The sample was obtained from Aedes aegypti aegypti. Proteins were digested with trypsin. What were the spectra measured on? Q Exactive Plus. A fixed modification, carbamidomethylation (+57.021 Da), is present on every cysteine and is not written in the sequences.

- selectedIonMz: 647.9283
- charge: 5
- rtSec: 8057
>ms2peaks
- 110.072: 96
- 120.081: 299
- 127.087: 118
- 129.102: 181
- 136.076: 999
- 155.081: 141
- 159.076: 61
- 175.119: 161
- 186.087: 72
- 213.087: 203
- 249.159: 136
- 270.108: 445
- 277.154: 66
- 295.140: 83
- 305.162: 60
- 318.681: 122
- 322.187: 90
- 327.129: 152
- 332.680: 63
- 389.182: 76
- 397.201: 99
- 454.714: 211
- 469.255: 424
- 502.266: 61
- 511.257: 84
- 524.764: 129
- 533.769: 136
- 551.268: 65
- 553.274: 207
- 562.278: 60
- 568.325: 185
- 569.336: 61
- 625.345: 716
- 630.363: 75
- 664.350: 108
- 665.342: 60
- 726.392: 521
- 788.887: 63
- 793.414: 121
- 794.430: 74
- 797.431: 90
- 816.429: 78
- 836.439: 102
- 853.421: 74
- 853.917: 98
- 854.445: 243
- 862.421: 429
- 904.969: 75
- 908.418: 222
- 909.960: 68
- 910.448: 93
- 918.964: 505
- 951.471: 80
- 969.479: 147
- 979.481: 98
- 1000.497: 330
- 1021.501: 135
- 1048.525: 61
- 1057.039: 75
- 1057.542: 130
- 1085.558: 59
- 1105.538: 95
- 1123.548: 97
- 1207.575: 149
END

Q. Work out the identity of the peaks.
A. 175.119 y_1 +R, 322.187 y_2 +F, 469.255 y_3 +F, 568.325 y_4 +V, 625.345 y_5 +G, 726.392 y_6 +T, 797.431 y_7 +A, 854.445 y_8 +G, 969.479 y_9 +D, 533.769 y_10^2+ +P, 1123.548 y_11 +G, 562.278 y_11^2+, 551.268 b_6, 664.350 b_7 +I, 332.680 b_7^2+, 397.201 b_8^2+ +E, 908.418 b_9 +D, 454.714 b_9^2+, 1021.501 b_10 +I, 511.257 b_10^2+, 1207.575 b_12 +GE, 788.887 b_16^2+, 862.421 b_17^2+ +F, 918.964 b_18^2+ +I, 1000.497 b_19^2+ +Y, 1057.039 b_20^2+ +I, 1085.558 b_21^2+ +G, 305.162 y_2-NH3, 836.439 y_8-H2O, 951.471 y_9-H2O, 1048.525 y_10-H2O, 524.764 y_10-H2O^2+, 1105.538 y_11-H2O, 553.274 y_11-H2O^2+, 853.421 b_17-H2O^2+, 853.917 b_17-NH3^2+, 909.960 b_18-H2O^2+, 910.448 b_18-NH3^2+, 127.087 PG-CO internal, 155.081 PG internal, 159.076 TG internal, 213.087 PD internal, 249.159 IY-CO internal, 270.108 GPD internal, 277.154 IY internal, 327.129 GPDG internal, 389.182 PGSF internal, 502.266 PGSFI internal, 110.072 immonium H, 120.081 immonium F, 136.076 immonium Y, 1057.542 b_20^2+ isotope

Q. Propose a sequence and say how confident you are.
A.
  KGHGGNIEDIGEKPGSFIYIGPDGATGVFFR (prob. 99%)

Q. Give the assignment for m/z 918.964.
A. Ion: b_18^2+. m/z: 918.964. Corresponds to the first 18 residues (KGHGGNIEDIGEKPGSFI), charge 2+.

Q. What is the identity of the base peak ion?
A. At m/z 136.076: immonium Y, corresponding to the immonium ion of tyrosine.

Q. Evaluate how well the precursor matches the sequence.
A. The calculated value is m/z 647.9292, and the resulting error is -1.4 ppm.